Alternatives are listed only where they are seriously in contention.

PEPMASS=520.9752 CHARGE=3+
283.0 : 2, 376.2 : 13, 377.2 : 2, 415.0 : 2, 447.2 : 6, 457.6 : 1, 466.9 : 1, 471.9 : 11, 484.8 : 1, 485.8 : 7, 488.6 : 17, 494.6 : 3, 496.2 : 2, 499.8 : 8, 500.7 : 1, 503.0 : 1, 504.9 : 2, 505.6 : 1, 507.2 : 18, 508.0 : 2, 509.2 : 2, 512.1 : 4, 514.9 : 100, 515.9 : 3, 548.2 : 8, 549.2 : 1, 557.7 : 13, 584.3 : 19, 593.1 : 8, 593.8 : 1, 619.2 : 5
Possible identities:
#1 [+229.1629]-QQSQQIATAK[+229.1629], probability 99%
Modifications: a TMT 6/10/11-plex tag on the N-terminus and a TMT 6/10/11-plex tag on K10
Theoretical neutral mass: 1559.9037 Da
Precursor mass error: +0.0 ppm
Matched intensity: 77%
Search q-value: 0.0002
Source protein: Rho GTPase-activating protein 35 (Arhgap35, Q91YM2)
Order taken from the database: Q1-I6
Annotated peaks:
376.2 → y(1)
377.2 → y(1) M+1
447.2 → y(2)
471.9 → b(6)^2+
485.8 → y(7)-H2O^2+
507.2 → b(7)^2+
514.9 → precursor-H2O^3+
548.2 → y(3)
549.2 → y(3) M+1
557.7 → b(8)^2+
584.3 → b(9)-H2O^2+
619.2 → y(4)

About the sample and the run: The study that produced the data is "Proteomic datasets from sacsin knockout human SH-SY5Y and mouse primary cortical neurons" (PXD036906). In terms of species, the sample is from Mus musculus. The protease here was trypsin. Note that fragmentation was by CID. Fragment m/z values are accurate only to about 0.5.